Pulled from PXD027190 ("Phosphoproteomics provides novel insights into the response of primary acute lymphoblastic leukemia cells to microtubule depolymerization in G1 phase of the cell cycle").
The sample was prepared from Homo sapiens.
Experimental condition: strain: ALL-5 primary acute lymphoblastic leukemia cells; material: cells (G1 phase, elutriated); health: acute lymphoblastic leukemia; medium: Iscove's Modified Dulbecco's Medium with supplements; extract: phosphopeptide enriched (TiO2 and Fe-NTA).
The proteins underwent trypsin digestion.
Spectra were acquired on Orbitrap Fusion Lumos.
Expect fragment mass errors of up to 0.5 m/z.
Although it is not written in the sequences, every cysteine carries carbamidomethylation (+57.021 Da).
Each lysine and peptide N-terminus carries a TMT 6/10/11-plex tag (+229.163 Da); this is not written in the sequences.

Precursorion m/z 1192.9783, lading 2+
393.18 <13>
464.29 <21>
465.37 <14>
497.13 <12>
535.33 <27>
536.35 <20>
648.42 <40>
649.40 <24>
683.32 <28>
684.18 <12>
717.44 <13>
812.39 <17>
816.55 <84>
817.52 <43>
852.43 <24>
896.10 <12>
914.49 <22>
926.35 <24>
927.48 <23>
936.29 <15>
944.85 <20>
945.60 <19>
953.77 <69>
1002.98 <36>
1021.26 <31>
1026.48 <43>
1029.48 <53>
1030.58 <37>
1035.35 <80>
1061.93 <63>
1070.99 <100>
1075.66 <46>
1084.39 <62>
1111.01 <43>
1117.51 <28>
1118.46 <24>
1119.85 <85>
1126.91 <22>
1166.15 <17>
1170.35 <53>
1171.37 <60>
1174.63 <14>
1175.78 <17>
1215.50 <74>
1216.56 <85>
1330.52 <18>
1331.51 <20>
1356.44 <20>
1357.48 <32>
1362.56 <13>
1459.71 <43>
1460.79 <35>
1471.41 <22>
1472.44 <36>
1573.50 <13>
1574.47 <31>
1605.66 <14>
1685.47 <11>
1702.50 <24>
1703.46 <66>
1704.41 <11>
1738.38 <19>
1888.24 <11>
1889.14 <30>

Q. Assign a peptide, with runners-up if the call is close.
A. YAALS(+79.97)VDGEDENEGEDYAE, almost certain

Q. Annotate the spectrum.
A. 393.18 b1, 464.29 b2, 497.13 y4, 535.33 b3, 648.42 b4, 683.32 y6, 684.18 y6 isotope, 717.44 b5-H3PO4, 812.39 y7, 816.55 b6-H3PO4, 817.52 b6-H3PO4 isotope, 914.49 b6, 926.35 y8, 1029.48 b7, 1030.58 b7 isotope, 1117.51 b9-H3PO4, 1118.46 b9-H3PO4 isotope, 1170.35 y10, 1215.50 b9, 1330.52 b10, 1356.44 y12, 1459.71 b11, 1460.79 b11 isotope, 1471.41 y13

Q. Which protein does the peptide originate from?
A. Eukaryotic translation initiation factor 4B (EIF4B, P23588), residues 593 to 611.